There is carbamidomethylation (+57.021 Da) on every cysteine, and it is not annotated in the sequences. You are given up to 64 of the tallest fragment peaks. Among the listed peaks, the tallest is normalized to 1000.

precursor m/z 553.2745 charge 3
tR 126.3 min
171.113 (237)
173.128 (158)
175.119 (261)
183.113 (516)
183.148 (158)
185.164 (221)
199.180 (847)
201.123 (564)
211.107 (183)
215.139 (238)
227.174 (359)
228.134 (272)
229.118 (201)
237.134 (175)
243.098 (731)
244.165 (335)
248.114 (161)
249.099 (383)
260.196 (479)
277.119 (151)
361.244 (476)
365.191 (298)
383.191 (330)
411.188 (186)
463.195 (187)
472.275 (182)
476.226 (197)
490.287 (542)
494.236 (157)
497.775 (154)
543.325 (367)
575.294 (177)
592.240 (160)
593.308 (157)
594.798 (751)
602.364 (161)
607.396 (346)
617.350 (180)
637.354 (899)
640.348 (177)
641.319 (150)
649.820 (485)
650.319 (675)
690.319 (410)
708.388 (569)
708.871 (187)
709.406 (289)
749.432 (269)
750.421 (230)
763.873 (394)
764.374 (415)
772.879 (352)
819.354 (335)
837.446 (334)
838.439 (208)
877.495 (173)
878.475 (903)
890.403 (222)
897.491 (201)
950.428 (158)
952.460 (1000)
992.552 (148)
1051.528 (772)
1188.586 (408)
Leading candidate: (+42.01)-AEVQHVDEAFETLK
Confidence: very strong, 99%
Molecular formula: C73H112N18O26 | Precursor error: +1.3 ppm | Explained intensity: 53% | Bond coverage: 11 of 13 | Protein: CoA-binding domain-containing protein (aq_1869, O67717) | Species: Aquifex aeolicus | Measured neutral mass: 1656.802 Da
Fragment ions:
* 952.460 = y8
* 637.354 = y5
* 1051.528 = y9
* 594.798 = y10++
* 243.098 = b2
* 650.319 = y11-NH3++
* 708.388 = y6
* 201.123 = int. EV-CO
* 490.287 = y4
* 649.820 = y11-H2O++
* 260.196 = y2
* 361.244 = y3
* 764.374 = y13-NH3++
* 1188.586 = y10
* 763.873 = y13-H2O++
* 772.879 = y13++
* 365.191 = int. VQH
* 228.134 = int. VQ
* 215.139 = int. TL
* 229.118 = int. EV
* 411.188 = b7++
* 211.107 = int. EV-H2O
* 472.275 = y4-H2O
* 237.134 = y4-NH3++
* 950.428 = b8
* 494.236 = int. EVQH
* 277.119 = int. FE

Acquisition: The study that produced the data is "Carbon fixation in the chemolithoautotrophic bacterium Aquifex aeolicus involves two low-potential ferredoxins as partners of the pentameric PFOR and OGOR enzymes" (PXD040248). Taxon: Aquifex aeolicus. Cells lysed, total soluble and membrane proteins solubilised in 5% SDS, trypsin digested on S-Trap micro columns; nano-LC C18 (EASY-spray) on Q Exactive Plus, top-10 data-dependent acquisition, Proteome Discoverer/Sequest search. Conditions of this sample: strain: VF5; material: cells; medium: SME mineral medium with thiosulfate under H2/CO2; time: late exponential phase; extract: total protein extract (5% SDS), S-Trap digestion. Digestion protease: trypsin. Fragmentation by HCD.